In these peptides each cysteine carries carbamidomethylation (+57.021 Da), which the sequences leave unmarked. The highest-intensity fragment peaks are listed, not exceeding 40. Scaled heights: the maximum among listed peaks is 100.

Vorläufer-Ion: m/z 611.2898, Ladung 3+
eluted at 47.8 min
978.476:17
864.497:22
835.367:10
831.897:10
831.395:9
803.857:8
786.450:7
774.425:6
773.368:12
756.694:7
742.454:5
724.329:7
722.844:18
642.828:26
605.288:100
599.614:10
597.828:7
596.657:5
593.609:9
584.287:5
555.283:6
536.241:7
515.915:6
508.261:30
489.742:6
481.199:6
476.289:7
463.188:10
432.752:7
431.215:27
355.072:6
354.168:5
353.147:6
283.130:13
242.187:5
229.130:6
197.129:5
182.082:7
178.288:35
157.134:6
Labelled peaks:
y7^2+ 432.752
y12^3+ 515.915
precursor-H2O^3+ 605.288
y10^2+ 642.828
y11^2+ 722.844
y12^2+ 773.368
y7 864.497
Best hit: QGTTCCM[Oxidation]IPHLQIEK
Posterior probability: 90%
PTMs: oxidation on M7
Mass error: +2.7 ppm
Cleavages seen: 4 of 14
Protein: HTH-type transcriptional regulator ArgP (argP, P0A8S3)
Observed mass: 1830.848 Da
Residues the ladder does not order: Q1-T3, C6-I8, P9-K15

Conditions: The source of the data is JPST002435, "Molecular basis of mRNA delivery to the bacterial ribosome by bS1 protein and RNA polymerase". Sample origin: Escherichia coli. Recorded for this sample: fraction: peptide SEC fraction 10. Cleavage enzyme: trypsin. Fragmentation was carried out by HCD, with Orbitrap Fusion Lumos as the instrument.